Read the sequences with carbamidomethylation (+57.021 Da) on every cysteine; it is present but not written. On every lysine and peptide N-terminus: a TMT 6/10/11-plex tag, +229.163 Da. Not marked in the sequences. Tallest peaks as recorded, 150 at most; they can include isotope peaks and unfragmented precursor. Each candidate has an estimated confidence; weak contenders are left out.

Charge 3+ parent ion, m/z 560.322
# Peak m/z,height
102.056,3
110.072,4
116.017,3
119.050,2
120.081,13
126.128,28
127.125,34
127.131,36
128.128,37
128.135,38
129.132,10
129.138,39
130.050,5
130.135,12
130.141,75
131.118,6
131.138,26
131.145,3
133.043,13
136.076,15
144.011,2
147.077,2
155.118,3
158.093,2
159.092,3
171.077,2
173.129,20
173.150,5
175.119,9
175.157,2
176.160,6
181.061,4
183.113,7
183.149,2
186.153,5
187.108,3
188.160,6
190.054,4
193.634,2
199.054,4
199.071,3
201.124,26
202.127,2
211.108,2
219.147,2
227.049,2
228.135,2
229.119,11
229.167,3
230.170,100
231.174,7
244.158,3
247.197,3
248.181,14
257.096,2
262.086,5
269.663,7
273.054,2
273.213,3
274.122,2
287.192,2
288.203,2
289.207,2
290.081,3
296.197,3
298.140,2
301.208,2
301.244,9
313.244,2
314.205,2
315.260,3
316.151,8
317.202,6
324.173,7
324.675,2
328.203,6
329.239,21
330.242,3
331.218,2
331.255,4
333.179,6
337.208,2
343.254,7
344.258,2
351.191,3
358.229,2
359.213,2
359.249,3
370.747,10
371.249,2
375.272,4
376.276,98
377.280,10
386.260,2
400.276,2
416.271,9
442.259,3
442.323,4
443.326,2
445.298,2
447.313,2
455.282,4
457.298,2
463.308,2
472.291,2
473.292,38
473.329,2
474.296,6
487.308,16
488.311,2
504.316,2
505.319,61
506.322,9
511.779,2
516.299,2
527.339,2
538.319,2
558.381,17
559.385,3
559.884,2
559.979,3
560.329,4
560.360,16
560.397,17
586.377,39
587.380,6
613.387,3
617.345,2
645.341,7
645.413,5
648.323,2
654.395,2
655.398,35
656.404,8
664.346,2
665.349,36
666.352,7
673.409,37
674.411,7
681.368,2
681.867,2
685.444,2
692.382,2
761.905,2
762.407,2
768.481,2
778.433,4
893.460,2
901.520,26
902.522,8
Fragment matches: 102.056 = imm E, 126.128 = tag reporter, 127.125 = tag reporter, 127.131 = tag reporter, 128.128 = tag reporter, 128.135 = tag reporter, 129.132 = tag reporter, 129.138 = tag reporter, 130.135 = tag reporter, 130.141 = tag reporter, 131.138 = tag reporter, 131.145 = tag reporter, 133.043 = imm C(cam), 173.129 = internal-LS-CO, 183.113 = internal-LS-H2O, 201.124 = internal-LS, 202.127 = internal-LS 13C, 229.119 = internal-LD, 230.170 = cleaved tag, 231.174 = cleaved tag 13C, 244.158 = y2-H2O(2+), 262.086 = internal-CE-CO, 274.122 = internal-LC, 290.081 = internal-CE, 296.197 = internal-LSL-H2O, 298.140 = internal-SLD-H2O, 301.244 = a1, 314.205 = internal-LSL, 316.151 = internal-SLD, 324.173 = y3-H2O(2+), 324.675 = y3-H2O(2+) 13C, 329.239 = b1, 330.242 = b1 13C, 333.179 = y3(2+), 359.249 = y1-NH3, 376.276 = y1, 377.280 = y1 13C, 416.271 = b2, 445.298 = a3, 455.282 = b3-H2O, 473.292 = b3, 474.296 = b3 13C, 487.308 = y2-H2O, 488.311 = y2-H2O 13C, 505.319 = y2, 506.322 = y2 13C, 558.381 = a4, 559.385 = a4 13C, 586.377 = b4, 587.380 = b4 13C, 645.413 = a5, 648.323 = y3-NH3, 655.398 = b5-H2O, 656.404 = b5-H2O 13C, 665.349 = y3, 666.352 = y3 13C, 673.409 = b5, 674.411 = b5 13C, 768.481 = b6-H2O, 778.433 = y4, 893.460 = y5, 901.520 = b7, 902.522 = b7 13C
Assignment: VSGLSLDLCEK, probability 0.99
Mods: only the fixed ones
Formula: C67[13C]8H129N15[15N]2O23S
Cleavages seen: 10 of 10
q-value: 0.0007

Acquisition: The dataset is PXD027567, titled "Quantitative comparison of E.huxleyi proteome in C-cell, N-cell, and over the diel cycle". This one is from Emiliania huxleyi. Cells sonicated in SDS buffer, FASP/on-filter tryptic digest, TMT labelling, C18 desalting; nanoLC (EASY-nLC 1000, C18, 4 h gradient) on Q Exactive HF. The sample was digested using trypsin. Peptides were fragmented with HCD and the spectra were recorded on Q Exactive HF.